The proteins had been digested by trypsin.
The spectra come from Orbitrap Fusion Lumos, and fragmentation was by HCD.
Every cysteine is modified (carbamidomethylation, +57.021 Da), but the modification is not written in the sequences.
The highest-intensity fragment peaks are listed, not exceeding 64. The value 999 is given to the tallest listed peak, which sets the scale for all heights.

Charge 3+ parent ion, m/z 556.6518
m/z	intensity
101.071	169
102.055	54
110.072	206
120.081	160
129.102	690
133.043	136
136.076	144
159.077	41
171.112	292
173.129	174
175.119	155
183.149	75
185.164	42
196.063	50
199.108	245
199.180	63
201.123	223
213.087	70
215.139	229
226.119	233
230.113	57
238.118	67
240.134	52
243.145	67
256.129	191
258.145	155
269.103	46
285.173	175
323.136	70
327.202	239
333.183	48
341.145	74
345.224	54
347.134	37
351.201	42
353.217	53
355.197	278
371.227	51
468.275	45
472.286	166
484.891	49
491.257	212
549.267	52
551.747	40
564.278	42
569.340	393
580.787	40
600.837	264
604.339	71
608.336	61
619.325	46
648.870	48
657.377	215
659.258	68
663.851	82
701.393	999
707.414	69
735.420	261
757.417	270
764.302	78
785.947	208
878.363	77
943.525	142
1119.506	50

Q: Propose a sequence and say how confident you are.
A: PTGVLGTVNKPLSATGR
Match confidence: 99%
Runners-up: none

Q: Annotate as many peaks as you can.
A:
- y1, 175.12
- y3, 333.18
- y5, 491.26
- y6, 604.34
- y7, 701.39
- y7(2+), 351.20
- y9, 943.53
- y12(2+), 600.84
- y13(2+), 657.38
- y15(2+), 735.42
- y16(2+), 785.95
- b2, 199.11
- b3, 256.13
- b4, 355.20
- b5, 468.28
- y13-NH3(2+), 648.87
- b3-H2O, 238.12
- b7-H2O, 608.34
- b8-H2O, 707.41
- a2, 171.11
- a4, 327.20
- int. TG, 159.08
- int. TV-CO, 173.13
- int. TV, 201.12
- int. ATG, 230.11
- int. TGV-H2O, 240.13
- int. NK, 243.15
- int. TGV, 258.15
- int. TGVL, 371.23

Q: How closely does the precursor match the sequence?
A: m/z (calc) = 556.6528; error = -1.8 ppm.

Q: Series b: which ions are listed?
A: b2, b3, b4 and b5.